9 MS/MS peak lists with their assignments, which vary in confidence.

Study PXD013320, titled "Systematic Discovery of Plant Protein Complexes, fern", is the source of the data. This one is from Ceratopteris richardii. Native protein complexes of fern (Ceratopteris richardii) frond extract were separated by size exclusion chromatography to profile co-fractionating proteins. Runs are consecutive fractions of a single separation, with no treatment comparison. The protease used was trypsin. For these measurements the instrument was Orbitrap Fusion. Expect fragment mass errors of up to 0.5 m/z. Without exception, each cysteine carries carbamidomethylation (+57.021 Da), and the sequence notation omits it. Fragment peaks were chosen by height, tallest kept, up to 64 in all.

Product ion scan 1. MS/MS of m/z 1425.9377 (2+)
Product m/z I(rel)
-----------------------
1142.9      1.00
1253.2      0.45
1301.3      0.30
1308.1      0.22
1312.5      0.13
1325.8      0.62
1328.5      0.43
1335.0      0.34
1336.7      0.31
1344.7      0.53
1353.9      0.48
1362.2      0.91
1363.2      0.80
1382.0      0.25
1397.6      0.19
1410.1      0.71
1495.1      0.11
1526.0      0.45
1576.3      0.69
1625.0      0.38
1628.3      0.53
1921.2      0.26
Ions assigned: no assignments
Plausible peptides: none found
Precursor neutral mass: 2849.861 Da

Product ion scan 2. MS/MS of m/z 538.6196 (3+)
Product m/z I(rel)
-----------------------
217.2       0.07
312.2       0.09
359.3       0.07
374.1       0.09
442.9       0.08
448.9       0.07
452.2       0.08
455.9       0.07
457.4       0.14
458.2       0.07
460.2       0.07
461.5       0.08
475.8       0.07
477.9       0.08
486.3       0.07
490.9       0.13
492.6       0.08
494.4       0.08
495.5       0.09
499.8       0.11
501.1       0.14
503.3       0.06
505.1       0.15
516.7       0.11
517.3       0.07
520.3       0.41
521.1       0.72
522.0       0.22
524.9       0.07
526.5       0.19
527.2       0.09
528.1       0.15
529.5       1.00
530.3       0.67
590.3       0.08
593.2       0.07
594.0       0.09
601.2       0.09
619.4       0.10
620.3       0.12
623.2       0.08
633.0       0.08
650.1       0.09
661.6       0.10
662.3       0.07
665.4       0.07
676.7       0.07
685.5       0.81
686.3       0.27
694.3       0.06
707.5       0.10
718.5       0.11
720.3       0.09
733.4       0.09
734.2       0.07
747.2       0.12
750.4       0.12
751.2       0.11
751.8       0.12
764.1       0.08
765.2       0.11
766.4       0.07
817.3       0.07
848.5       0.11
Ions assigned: 747.2 [y6], 374.1 [y6++], 460.2 [y8++ +GD], 593.2 [y10++ +HE], 650.1 [y11++ +L], 685.5 [y12++ +A], 751.2 [y13++ +M], 720.3 [b13++], 505.1 [y4-NH3], 601.2 [y5-H2O], 619.4 [b11-H2O++ or y5]
Plausible peptides:
- LMALHEGDKPYAIR (very strong, 99%)
Elemental formula: C72H116N20O20S; Monoisotopic mass: 1612.8395 Da; Precursor neutral mass: 1612.837 Da

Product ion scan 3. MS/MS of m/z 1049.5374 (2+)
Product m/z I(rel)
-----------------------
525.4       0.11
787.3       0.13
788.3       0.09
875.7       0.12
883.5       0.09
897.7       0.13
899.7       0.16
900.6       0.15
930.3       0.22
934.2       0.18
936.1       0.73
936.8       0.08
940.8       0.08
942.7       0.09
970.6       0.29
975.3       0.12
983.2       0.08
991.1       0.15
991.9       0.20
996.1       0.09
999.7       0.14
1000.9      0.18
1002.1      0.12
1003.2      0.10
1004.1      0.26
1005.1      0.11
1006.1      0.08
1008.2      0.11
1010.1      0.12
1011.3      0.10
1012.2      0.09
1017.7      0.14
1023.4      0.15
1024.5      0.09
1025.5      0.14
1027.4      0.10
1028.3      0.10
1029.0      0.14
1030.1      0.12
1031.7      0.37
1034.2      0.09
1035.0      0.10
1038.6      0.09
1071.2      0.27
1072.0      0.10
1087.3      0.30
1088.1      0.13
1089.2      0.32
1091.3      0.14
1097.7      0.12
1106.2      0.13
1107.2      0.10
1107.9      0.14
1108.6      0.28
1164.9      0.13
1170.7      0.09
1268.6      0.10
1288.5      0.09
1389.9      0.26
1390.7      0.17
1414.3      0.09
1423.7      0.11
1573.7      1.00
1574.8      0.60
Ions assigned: no assignments
Plausible peptides: no peptide assigned
Precursor neutral mass: 2097.060 Da

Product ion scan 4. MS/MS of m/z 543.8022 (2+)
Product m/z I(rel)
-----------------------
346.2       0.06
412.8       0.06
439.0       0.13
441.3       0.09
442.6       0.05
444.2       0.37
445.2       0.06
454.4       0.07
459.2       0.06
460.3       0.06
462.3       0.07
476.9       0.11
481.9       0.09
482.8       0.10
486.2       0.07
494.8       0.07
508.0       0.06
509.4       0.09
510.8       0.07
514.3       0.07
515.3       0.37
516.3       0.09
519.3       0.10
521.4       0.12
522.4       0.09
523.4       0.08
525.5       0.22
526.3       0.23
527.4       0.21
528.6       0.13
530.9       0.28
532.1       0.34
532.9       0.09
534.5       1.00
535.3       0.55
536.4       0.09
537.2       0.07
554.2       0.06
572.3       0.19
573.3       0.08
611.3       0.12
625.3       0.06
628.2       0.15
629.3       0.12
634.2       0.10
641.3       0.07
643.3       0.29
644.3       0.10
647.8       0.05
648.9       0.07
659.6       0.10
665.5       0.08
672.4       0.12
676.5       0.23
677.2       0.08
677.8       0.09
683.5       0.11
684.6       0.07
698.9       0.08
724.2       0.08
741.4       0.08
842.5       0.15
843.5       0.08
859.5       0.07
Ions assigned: 444.2 [y4], 515.3 [y5 +A], 628.2 [y6 +L], 741.4 [y7 +L], 842.5 [y8 +T], 346.2 [b3 +LMT], 459.2 [b4 +L], 572.3 [b5 +L], 643.3 [b6 +A], 611.3 [y6-NH3], 441.3 [b4-H2O], 625.3 [b6-H2O], 534.5 [prec-H2O++], 445.2 [y4 isotope], 516.3 [y5 isotope], 573.3 [b5 isotope], 644.3 [b6 isotope], 843.5 [y8 isotope]
Plausible peptides:
- LMTLLAPDGR (strong, 90%)
Elemental formula: C47H83N13O14S; Monoisotopic mass: 1085.5903 Da; Precursor neutral mass: 1085.590 Da

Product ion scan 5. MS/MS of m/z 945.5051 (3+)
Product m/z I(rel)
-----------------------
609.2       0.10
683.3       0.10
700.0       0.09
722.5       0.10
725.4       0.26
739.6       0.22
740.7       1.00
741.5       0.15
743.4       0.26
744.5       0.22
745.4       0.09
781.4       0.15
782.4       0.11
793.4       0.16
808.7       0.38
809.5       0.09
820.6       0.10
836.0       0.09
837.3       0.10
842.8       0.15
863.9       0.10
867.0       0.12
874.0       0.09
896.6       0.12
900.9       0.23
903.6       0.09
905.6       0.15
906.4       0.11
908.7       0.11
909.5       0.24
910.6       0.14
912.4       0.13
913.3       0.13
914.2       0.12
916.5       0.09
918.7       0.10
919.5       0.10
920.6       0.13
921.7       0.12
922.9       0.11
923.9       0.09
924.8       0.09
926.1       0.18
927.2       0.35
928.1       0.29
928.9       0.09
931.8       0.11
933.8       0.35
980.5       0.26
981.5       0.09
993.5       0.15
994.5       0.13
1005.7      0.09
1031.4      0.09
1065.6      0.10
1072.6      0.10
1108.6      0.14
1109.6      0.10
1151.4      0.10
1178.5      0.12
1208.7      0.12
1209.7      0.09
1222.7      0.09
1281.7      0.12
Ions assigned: no assignments
Plausible peptides: not identified
Precursor neutral mass: 2833.493 Da

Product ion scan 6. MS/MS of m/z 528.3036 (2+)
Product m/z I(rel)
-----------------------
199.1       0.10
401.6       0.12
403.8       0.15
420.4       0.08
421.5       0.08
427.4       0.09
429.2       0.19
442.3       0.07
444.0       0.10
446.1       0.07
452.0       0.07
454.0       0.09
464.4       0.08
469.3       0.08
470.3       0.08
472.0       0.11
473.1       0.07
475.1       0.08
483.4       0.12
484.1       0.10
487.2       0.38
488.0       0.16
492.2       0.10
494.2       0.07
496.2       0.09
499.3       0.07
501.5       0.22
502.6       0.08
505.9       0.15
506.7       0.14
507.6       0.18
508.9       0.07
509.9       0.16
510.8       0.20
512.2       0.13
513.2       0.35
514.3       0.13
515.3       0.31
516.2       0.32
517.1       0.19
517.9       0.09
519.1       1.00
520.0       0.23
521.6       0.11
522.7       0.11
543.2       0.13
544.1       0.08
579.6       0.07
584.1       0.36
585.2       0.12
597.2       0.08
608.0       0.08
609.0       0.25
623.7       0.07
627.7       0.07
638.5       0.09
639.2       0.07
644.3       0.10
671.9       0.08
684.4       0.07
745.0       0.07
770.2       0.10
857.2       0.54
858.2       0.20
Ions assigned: 513.2 [y4], 584.1 [y5 +A], 770.2 [y6 +W], 857.2 [y7 +S], 429.2 [y7++], 199.1 [b2 +VV], 472.0 [b4 +SW], 543.2 [b5 +A], 454.0 [b4-H2O], 519.1 [prec-H2O++], 514.3 [y4 isotope], 585.2 [y5 isotope], 858.2 [y7 isotope]
Plausible peptides:
- VVSWAPQIR (weak, 60%)
- something else (weak, 40%)
Precursor neutral mass: 1054.593 Da

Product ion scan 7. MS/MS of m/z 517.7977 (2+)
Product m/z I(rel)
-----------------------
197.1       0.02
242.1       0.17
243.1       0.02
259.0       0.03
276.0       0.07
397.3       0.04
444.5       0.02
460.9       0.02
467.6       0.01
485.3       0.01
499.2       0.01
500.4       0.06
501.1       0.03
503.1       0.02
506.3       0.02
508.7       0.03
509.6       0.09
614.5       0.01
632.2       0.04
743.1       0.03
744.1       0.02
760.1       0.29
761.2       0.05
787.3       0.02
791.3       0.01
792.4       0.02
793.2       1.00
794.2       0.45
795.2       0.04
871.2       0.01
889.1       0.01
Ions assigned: 793.2 [y7], 397.3 [y7++], 242.1 [b2 +LK], 508.7 [prec-H2O++], 509.6 [prec-NH3++], 794.2 [y7 isotope]
Plausible peptides:
- LKPYLESGK (weak, 55%)
- something else (weak, 45%)
Precursor neutral mass: 1033.581 Da

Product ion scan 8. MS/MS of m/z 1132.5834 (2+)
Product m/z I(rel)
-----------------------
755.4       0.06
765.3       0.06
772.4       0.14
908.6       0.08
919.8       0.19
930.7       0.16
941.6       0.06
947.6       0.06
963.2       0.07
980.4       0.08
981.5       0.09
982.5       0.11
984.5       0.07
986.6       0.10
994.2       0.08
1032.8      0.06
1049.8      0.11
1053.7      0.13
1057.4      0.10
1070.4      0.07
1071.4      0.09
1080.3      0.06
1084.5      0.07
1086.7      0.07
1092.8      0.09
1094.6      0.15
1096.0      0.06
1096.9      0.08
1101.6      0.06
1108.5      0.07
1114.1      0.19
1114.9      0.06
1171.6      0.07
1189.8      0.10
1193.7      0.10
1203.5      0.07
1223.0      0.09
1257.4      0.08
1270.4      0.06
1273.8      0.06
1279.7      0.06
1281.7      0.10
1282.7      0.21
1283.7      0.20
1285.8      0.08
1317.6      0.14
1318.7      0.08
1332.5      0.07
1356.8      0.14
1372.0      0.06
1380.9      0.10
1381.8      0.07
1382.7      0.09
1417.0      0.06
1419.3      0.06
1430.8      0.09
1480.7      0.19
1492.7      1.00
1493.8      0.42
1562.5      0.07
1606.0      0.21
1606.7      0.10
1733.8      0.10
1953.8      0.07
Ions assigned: 947.6 [y10], 1094.6 [y11 +M(ox)], 1193.7 [y12 +V], 1492.7 [y15 +PTT], 1606.0 [y16 +I], 1733.8 [y17 +Q], 772.4 [b7], 1071.4 [b10 +PTT], 1317.6 [b12 +VM(ox)], 755.4 [b7-NH3], 1053.7 [b10-H2O], 1318.7 [b12 isotope], 1493.8 [y15 isotope]
Plausible peptides:
- GVNFIQIPTTVM(ox)AQVDSSVGGK (strong, 90%)
Elemental formula: C98H162N26O33S; Monoisotopic mass: 2263.1518 Da; Precursor neutral mass: 2263.152 Da

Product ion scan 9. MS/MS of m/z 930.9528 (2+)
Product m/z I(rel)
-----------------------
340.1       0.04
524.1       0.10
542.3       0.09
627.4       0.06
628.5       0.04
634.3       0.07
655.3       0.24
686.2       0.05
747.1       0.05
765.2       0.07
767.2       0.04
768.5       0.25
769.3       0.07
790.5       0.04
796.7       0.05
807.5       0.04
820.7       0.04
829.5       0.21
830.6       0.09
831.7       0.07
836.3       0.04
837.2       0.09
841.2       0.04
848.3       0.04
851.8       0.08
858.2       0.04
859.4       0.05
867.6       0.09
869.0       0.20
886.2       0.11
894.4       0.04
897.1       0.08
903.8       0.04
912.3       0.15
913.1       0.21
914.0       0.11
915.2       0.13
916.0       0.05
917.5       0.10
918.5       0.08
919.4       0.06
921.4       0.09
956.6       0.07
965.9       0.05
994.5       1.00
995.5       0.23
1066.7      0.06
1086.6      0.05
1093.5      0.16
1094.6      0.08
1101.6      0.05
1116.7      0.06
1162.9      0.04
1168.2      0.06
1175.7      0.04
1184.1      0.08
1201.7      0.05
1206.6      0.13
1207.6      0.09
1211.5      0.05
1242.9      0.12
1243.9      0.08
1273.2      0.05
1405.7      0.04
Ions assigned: 994.5 [y8], 1093.5 [y9 +V], 1206.6 [y10 +L], 340.1 [b3 +(pyro)-QDL], 542.3 [b5 +SD], 655.3 [b6 +I], 768.5 [b7 +L], 867.6 [b8 +V], 524.1 [b5-H2O], 627.4 [a6], 769.3 [b7 isotope], 995.5 [y8 isotope], 1094.6 [y9 isotope], 1207.6 [y10 isotope]
Plausible peptides:
- (pyro)-QDLSDILVPYHFMSGR (strong, 85%)
- something else (very weak, 15%)
Elemental formula: C84H125N21O25S; Monoisotopic mass: 1859.8876 Da; Precursor neutral mass: 1859.891 Da